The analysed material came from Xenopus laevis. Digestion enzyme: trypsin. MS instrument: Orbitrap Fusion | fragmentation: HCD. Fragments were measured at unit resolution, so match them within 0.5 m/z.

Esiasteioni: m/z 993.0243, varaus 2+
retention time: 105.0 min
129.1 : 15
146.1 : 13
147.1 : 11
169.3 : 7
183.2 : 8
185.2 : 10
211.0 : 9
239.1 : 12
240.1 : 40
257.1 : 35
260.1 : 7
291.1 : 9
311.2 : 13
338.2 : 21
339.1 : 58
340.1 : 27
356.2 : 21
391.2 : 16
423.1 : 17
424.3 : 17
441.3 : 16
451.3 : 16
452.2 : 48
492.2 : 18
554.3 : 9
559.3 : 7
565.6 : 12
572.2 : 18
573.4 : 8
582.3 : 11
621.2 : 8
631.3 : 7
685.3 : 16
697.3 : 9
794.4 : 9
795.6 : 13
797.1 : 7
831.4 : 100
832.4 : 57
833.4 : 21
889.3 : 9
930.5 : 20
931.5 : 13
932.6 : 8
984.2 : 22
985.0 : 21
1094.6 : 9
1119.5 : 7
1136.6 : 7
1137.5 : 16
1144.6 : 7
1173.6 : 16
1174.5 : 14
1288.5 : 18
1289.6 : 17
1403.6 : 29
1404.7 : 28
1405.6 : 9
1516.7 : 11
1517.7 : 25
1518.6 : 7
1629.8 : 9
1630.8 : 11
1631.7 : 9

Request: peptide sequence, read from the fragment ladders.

For precursor m/z 993.0243 and charge 2+: neutral mass 1984.034 Da.

Starting from water plus a proton (19.018), the y series reads from the C-terminus:
y1 147.1: +128.1 = K/Q
y2 260.1: +113.0 = L/I
y3 391.2: +131.1 = M
y4 492.2: +101.0 = T
y5 621.2: +129.0 = E
y7 831.4: +210.2 = perhaps L/I + P (order unknown)
y8 930.5: +99.1 = V
y10 1173.6: +243.1 = perhaps D + K/Q, or E + N, or G + W, or R + S (order unknown)
y11 1288.5: +114.9 = D
y12 1403.6: +115.1 = D
y13 1516.7: +113.1 = L/I
y14 1629.8: +113.1 = L/I
Difference between MH+ and the last y ion: 355.2 = a stretch that the mass alone does not identify

Take a proton (1.007) as the start and read the b series from the N-terminus:
b2 257.1: +256.1 = maybe K/Q + K/Q
b3 356.2: +99.1 = V
b5 582.3: +226.1 = perhaps E + P, or L/I + L/I (order unknown)
b6 697.3: +115.0 = D

That gives (256.1 Da)VLLDD(243.1 Da)V(210.2 Da)ETML(K/Q); these steps do not settle the rest. Mass does not tell L from I, so L stands for either.

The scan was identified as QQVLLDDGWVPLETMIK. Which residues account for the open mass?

The gap of 256.1 is QQ, calculated 256.117.
The gap of 243.1 is GW, calculated 243.101.
The gap of 210.2 is PL, calculated 210.137.
Its calculated mass is 1984.034 Da, and the precursor gives 1984.034.

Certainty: 99%
Matched peaks:
  147.1 y1
  260.1 y2
  391.2 y3
  492.2 y4
  621.2 y5
  831.4 y7
  930.5 y8
  559.3 y9 2+
  1173.6 y10
  1288.5 y11
  1403.6 y12
  1516.7 y13
  1629.8 y14
  257.1 b2
  356.2 b3
  582.3 b5
  697.3 b6
  129.1 y1-H2O
  239.1 b2-H2O
  240.1 b2-NH3
  338.2 b3-H2O
  339.1 b3-NH3
  451.3 b4-H2O
  452.2 b4-NH3
  794.4 b7-H2O
  1136.6 b10-H2O
  1137.5 b10-NH3
  441.3 a4
  554.3 a5
  984.2 precursor-H2O 2+
  832.4 y7 isotope
  931.5 y8 isotope
  1174.5 y10 isotope
  1289.6 y11 isotope
  1404.7 y12 isotope
  1630.8 y14 isotope